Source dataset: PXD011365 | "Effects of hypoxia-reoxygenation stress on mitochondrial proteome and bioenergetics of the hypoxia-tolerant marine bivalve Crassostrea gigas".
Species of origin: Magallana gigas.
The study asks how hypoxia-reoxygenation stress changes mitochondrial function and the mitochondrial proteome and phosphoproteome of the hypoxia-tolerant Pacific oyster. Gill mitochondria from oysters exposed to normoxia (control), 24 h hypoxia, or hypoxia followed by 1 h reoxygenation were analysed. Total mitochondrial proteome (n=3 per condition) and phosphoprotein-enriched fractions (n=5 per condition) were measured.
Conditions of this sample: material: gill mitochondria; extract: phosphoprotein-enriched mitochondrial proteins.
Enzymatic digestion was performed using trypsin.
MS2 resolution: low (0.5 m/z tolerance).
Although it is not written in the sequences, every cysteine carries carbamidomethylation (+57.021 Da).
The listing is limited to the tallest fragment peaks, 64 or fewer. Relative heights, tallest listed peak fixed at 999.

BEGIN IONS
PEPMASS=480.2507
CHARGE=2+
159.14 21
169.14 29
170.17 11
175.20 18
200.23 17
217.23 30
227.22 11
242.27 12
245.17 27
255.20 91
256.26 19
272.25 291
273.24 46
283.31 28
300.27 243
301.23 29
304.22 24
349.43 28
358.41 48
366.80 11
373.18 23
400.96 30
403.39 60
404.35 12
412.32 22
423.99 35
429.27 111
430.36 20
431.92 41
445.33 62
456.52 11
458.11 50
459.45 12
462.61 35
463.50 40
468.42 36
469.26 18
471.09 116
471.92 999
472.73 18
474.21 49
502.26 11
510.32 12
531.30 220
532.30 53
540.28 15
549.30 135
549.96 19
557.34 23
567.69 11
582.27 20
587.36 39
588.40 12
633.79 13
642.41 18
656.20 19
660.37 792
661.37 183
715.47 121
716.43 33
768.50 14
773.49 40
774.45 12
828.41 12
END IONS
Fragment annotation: 272.25 (a2+), 300.27 (b2+), 304.22 (y2+), 403.39 (y3+), 404.35 (y3+ iso1), 429.27 (b3+), 430.36 (b3+ iso1), 468.42 (b4-H2O+), 471.09 (precursor-H2O++), 531.30 (y5+), 532.30 (y5+ iso1), 557.34 (b5+), 660.37 (y6+), 661.37 (y6+ iso1), 773.49 (y7+), 774.45 (y7+ iso1)
Plausible peptides: {"WLEGAVER": "99%"}
Elemental formula: C43H66N12O13 | Monoisotopic mass: 958.4872 Da | Mass error: -0.4 ppm | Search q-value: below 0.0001 | Organism: Magallana gigas | Observed mass: 958.487 Da | Residues whose order the peaks leave open: G4-A5, E7-R8